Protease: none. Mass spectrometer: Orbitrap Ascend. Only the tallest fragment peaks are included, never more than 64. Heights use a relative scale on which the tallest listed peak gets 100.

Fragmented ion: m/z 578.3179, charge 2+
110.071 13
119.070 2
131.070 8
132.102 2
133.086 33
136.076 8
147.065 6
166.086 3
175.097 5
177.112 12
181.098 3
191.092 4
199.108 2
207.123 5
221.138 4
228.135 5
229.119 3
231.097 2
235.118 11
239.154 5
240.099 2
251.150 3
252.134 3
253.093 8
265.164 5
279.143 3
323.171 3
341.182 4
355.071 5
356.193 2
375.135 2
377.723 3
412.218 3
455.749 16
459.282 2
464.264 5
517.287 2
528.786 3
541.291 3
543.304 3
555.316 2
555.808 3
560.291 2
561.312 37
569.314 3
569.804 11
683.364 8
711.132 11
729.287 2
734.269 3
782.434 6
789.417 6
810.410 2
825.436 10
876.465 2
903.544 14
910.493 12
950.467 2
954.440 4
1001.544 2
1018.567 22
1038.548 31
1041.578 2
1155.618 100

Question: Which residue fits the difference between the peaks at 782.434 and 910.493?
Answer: A residue mass of 128.059, that of glutamine (Q), matches the observed gap of 128.059.

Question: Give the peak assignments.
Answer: 110.07 -> immonium H | 228.14 -> y(2)-H2O+ | 229.12 -> y(2)-NH3+ | 253.09 -> b(2)+ | 356.19 -> y(3)-H2O+ | 455.75 -> b(7)++ | 569.31 -> prec-H2O++ | 569.80 -> prec-NH3++ | 782.43 -> b(6)+ | 903.54 -> y(7)+ | 910.49 -> b(7)+ | 1001.54 -> y(8)-NH3+ | 1018.57 -> y(8)+ | 1038.55 -> b(8)+

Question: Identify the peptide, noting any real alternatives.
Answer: HDFRLIQQV (confidence 99%)